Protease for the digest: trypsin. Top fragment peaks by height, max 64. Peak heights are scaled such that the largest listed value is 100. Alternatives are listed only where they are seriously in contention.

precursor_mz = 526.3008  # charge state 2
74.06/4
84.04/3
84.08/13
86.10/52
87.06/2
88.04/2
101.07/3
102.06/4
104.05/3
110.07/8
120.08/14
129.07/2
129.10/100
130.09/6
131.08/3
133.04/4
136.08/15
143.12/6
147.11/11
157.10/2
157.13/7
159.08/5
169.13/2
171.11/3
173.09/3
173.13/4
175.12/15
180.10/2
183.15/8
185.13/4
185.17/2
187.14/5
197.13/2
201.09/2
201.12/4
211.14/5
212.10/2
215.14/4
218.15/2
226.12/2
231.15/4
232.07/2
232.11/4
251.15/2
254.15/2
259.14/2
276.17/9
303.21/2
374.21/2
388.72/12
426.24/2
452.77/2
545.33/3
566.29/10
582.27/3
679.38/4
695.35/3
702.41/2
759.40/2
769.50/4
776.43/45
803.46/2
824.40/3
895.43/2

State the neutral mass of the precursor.
The neutral mass is 1050.587 Da, from (m/z − 1.00728) × 2.

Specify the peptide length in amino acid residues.
8 residues in total.

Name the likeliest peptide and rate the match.
FKPIYIDR, probability 95%

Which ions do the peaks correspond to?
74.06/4 ?
84.04/3 ?
84.08/13 imm. K-17
86.10/52 imm. L/I
87.06/2 ?
88.04/2 imm. D
101.07/3 ?
102.06/4 ?
104.05/3 ?
110.07/8 ?
120.08/14 imm. F
129.07/2 ?
129.10/100 ?
130.09/6 ?
131.08/3 ?
133.04/4 ?
136.08/15 imm. Y
143.12/6 ?
147.11/11 ?
157.10/2 ?
157.13/7 ?
159.08/5 ?
169.13/2 ?
171.11/3 ?
173.09/3 ?
173.13/4 ?
175.12/15 y1
180.10/2 ?
183.15/8 ?
185.13/4 ?
185.17/2 ?
187.14/5 ?
197.13/2 ?
201.09/2 ?
201.12/4 ?
211.14/5 ?
212.10/2 ?
215.14/4 ?
218.15/2 ?
226.12/2 ?
231.15/4 ?
232.07/2 ?
232.11/4 ?
251.15/2 ?
254.15/2 ?
259.14/2 b2-17
276.17/9 b2
303.21/2 ?
374.21/2 int PIY
388.72/12 y6^2
426.24/2 ?
452.77/2 y7^2
545.33/3 ?
566.29/10 y4
582.27/3 ?
679.38/4 y5
695.35/3 ?
702.41/2 ?
759.40/2 y6-17
769.50/4 ?
776.43/45 y6
803.46/2 ?
824.40/3 ?
895.43/2 ?

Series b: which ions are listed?
b2.